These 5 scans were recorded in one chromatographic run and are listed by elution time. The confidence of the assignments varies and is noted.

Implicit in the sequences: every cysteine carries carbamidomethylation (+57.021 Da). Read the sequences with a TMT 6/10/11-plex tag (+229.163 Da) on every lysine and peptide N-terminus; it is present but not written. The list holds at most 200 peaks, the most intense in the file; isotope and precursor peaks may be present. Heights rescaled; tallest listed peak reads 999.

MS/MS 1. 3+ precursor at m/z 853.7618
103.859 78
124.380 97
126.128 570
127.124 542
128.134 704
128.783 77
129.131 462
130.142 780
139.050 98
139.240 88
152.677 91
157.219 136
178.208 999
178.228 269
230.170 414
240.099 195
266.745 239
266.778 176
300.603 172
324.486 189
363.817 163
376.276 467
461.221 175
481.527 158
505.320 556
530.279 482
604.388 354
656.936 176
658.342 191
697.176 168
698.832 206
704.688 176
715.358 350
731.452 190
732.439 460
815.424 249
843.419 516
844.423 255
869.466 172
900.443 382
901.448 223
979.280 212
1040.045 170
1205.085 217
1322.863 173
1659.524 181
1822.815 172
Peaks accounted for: y1+ +K = 376.276, y2+ +E = 505.320, y3+ +V = 604.388, y5+ +GA = 732.439, b3+ +GQD = 530.279, b4+ +Q = 658.342, b5+ +G = 715.358, b6+ +Q = 843.419, b7+ +G = 900.443, a6+ = 815.424, intact tag = 230.170, reporter ion = 126.128, reporter ion = 127.124, reporter ion = 128.134, reporter ion = 129.131, reporter ion = 130.142, b6+ isotope = 844.423, b7+ isotope = 901.448
Peptide candidates: {"GQDQGQGPSQESAAEQGAVEK": "90%"}
Calculated mass: 2558.2614 Da | Precursor error: +0.8 ppm | Matched intensity: 59% | Cleavages seen: 9 of 20 | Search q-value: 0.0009 | From protein: Synaptophysin-like protein 2 (Sypl2, O89104) | Position in protein: 243-263 | Organism: Mus musculus | Observed mass: 2558.264 Da

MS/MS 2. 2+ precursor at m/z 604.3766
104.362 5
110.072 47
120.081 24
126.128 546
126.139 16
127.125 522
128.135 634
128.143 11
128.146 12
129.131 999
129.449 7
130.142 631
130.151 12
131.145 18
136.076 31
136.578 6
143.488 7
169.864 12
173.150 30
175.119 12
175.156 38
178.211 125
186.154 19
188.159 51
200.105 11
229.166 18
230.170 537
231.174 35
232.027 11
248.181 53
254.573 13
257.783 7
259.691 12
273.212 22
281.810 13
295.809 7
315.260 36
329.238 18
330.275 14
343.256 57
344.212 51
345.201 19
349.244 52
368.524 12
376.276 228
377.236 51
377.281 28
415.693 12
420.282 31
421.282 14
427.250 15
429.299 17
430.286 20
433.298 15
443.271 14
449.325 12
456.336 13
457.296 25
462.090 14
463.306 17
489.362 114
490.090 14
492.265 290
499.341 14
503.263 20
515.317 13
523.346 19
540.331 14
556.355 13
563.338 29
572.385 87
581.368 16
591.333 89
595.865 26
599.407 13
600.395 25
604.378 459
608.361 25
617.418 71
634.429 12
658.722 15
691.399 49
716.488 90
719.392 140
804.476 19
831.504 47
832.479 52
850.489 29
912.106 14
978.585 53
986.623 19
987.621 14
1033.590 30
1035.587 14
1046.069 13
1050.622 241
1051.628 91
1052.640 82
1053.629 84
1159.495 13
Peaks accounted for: y1+ +K = 376.276, y4+ +VAA = 617.418, y5+ +V = 716.488, y6+ +D = 831.504, b1+ +F = 377.236, b2+ +D = 492.265, b3+ +V = 591.333, b6+ +VAA = 832.479, y2-H2O+ = 429.299, y2-NH3+ = 430.286, y4-H2O+ = 599.407, y4-NH3+ = 600.395, a1+ = 349.244, a3+ = 563.338, a6+ = 804.476, p-NH3++ = 595.865, p++ = 604.378, imm. F = 120.081, intact tag = 230.170, reporter ion = 126.128, reporter ion = 127.125, reporter ion = 128.135, reporter ion = 129.131, reporter ion = 130.142, reporter ion = 131.145, intact tag isotope = 231.174, y1+ isotope = 377.281
Peptide candidates: {"FDVVAAK": "80%"}
Observed mass: 1206.739 Da

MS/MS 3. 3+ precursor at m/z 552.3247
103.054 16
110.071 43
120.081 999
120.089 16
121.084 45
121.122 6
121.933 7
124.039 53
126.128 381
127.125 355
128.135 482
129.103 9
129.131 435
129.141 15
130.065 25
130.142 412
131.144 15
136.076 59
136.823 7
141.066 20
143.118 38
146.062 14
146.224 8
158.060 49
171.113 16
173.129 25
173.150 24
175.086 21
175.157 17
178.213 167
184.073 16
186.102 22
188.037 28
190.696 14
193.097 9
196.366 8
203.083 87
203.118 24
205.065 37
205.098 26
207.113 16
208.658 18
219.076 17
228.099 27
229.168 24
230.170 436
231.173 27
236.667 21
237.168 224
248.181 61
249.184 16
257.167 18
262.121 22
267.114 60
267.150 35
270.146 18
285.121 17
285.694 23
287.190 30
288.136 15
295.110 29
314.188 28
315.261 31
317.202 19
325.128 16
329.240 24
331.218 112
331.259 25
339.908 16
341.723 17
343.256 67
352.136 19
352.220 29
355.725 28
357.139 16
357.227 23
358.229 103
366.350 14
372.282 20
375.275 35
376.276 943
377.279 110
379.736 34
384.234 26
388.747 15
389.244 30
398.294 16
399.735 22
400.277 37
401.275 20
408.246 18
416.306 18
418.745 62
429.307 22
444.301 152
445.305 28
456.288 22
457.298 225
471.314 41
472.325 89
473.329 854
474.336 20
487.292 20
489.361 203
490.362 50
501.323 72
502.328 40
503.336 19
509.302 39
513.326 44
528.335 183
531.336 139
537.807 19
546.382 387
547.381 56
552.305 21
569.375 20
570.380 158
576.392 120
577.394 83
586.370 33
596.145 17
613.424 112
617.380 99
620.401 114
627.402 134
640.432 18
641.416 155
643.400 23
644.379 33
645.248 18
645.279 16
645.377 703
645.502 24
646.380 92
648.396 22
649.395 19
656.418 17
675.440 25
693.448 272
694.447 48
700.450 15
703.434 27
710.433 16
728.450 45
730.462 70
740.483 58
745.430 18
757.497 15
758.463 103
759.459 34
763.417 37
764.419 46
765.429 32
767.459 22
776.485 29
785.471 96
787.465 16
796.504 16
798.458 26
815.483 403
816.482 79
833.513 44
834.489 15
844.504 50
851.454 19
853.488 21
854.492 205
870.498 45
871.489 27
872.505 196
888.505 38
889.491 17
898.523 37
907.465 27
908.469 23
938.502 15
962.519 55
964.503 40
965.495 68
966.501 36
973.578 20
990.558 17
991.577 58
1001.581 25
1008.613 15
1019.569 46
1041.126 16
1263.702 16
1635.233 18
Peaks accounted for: y1+ +K = 376.276, y2+ +I = 489.361, y3+ +G = 546.382, y4+ +F = 693.448, b1+ +T = 331.218, b2+ +I = 444.301, b3+ +S = 531.336, b4+ +N = 645.377, b5+ +L = 758.463, b6+ +G = 815.483, b7+ +M[+15.9949] = 962.519, y4-H2O+ = 675.440, y5-CH4SO+ = 776.485, y6-CH4SO+ = 833.513, b3-H2O+ = 513.326, b6-NH3+ = 798.458, b7-CH4SO+ = 898.523, a2+ = 416.306, a4+ = 617.380, a5+ = 730.462, internal LG-CO = 143.118, internal LG = 171.113, internal GM[+15.9949] = 205.065, internal FG = 205.098, internal M[+15.9949]F-CO = 267.114, internal M[+15.9949]F = 295.110, internal GM[+15.9949]F = 352.136, imm. F = 120.081, intact tag = 230.170, reporter ion = 126.128, reporter ion = 127.125, reporter ion = 128.135, reporter ion = 129.131, reporter ion = 129.141, reporter ion = 130.142, reporter ion = 131.144, imm. F isotope = 121.084, intact tag isotope = 231.173, y1+ isotope = 377.279, b2+ isotope = 445.305, y2+ isotope = 490.362, y3+ isotope = 547.381, b4+ isotope = 646.380, y4+ isotope = 694.447, b5+ isotope = 759.459, b6+ isotope = 816.482
Peptide candidates: {"TISNLGM[+15.9949]FGIK": "99%"}
Calculated mass: 1653.9530 Da | Precursor error: -0.4 ppm | Matched intensity: 56% | Cleavages seen: 10 of 10 | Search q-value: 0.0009 | From protein: Dihydrolipoyllysine-residue acetyltransferase component of pyruvate dehydrogenase complex, mitochondrial (Dlat, Q8BMF4) | Position in protein: 559-569 | Organism: Mus musculus | Observed mass: 1653.952 Da

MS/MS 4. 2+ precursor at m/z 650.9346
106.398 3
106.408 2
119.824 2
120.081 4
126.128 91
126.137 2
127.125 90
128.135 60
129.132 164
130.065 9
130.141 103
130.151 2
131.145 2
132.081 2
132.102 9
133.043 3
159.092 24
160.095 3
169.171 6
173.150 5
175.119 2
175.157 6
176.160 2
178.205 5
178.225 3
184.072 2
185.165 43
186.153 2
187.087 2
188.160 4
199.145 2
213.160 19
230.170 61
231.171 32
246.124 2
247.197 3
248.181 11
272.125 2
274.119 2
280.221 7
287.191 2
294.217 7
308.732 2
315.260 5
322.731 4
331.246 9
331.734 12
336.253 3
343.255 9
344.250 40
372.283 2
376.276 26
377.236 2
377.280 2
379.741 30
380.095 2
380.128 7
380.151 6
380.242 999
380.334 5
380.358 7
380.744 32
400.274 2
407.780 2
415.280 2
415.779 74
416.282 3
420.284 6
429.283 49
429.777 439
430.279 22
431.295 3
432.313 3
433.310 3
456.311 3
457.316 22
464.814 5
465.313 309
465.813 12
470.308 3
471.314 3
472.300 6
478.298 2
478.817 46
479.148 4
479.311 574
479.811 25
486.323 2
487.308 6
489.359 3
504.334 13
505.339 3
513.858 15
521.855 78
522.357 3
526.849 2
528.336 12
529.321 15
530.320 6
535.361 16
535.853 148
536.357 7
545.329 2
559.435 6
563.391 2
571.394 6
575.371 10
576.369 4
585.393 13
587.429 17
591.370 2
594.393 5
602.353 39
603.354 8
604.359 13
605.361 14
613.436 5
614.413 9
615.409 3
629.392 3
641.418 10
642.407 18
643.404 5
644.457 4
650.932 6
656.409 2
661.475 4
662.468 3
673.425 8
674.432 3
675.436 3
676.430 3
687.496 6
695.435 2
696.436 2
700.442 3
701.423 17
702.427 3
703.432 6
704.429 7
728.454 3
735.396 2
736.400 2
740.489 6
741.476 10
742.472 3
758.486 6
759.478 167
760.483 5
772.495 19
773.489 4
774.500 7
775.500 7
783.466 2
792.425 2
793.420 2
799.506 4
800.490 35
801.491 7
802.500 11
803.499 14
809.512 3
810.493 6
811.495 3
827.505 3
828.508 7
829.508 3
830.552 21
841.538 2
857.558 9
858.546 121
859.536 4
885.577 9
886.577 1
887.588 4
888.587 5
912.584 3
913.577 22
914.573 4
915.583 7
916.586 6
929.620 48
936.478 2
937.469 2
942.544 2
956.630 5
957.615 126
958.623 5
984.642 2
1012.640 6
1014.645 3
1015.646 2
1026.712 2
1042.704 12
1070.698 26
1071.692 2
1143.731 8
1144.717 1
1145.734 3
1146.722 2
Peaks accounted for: y1+ +L = 132.102, y2+ +V = 231.171, b1+ +K = 587.429, b3+ +GD = 759.478, b4+ +V = 858.546, b4++ = 429.777, b5+ +V = 957.615, b5++ = 479.311, b6+ +I = 1070.698, b6++ = 535.853, b7++ +V = 585.393, y2-H2O+ = 213.160, y7-H2O+ = 696.436, b5-H2O++ = 470.308, b6-H2O++ = 526.849, a1+ = 559.435, a4+ = 830.552, a5+ = 929.620, a6+ = 1042.704, p++ = 650.932, internal VV = 199.145, internal GDV = 272.125, intact tag = 230.170, reporter ion = 126.128, reporter ion = 127.125, reporter ion = 128.135, reporter ion = 129.132, reporter ion = 130.141, reporter ion = 131.145, b4++ isotope = 430.279, b5++ isotope = 479.811, b6++ isotope = 536.357, b3+ isotope = 760.483, b5+ isotope = 958.623
Peptide candidates: {"KGDVVIVL": "99%"}
Calculated mass: 1299.8532 Da | Precursor error: +1.1 ppm | Matched intensity: 48% | Cleavages seen: 6 of 7 | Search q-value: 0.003 | From protein: Pyruvate kinase PKM (Pkm, P52480) | Position in protein: 505-512 | Organism: Mus musculus | Observed mass: 1299.855 Da

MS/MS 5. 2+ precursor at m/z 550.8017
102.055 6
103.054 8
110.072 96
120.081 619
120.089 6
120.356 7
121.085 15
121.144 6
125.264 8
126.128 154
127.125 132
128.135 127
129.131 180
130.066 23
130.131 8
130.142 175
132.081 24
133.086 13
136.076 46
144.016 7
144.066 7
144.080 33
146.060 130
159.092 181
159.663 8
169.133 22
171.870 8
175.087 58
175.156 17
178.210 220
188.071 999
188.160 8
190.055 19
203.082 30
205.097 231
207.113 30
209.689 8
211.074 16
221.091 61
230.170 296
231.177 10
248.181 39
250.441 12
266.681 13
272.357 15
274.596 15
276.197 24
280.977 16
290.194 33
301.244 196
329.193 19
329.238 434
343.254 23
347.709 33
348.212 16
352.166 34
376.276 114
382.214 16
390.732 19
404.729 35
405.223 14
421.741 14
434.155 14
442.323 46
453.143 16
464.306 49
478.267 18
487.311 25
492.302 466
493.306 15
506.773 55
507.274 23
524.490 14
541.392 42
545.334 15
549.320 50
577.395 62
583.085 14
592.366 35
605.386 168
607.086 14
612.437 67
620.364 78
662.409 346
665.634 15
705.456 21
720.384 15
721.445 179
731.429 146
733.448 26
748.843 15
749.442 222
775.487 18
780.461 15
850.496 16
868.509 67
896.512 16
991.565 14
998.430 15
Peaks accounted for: y1+ +W = 205.097, y2+ +F = 352.166, b1+ +V = 329.238, b2+ +Y = 492.302, b3+ +I = 605.386, b4+ +G = 662.409, b5+ +S = 749.442, b6+ +F = 896.512, b5-H2O+ = 731.429, a1+ = 301.244, a2+ = 464.306, a3+ = 577.395, a5+ = 721.445, a6+ = 868.509, imm. F = 120.081, imm. Y = 136.076, imm. W = 159.092, intact tag = 230.170, reporter ion = 126.128, reporter ion = 127.125, reporter ion = 128.135, reporter ion = 129.131, reporter ion = 130.131, reporter ion = 130.142, imm. F isotope = 121.085, b2+ isotope = 493.306
Peptide candidates: {"VYIGSFW": "99%"}
Calculated mass: 1099.5905 Da | Precursor error: -1.5 ppm | Matched intensity: 60% | Cleavages seen: 6 of 6 | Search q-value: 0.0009 | Observed mass: 1099.589 Da

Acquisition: The sample analysed here came from Mus musculus. Whole muscle lysed, acto-myosin removed by precipitation, trypsin digest, isobaric TMT labelling, pooled and fractionated by high pH reverse phase; nano UPLC C18 on Orbitrap with HCD and EThcD fragmentation. Conditions of this sample: run type: fraction series; material: soleus muscle. Digestion enzyme: trypsin. The fragmentation method was HCD, and the measurements were made on LTQ Orbitrap Elite.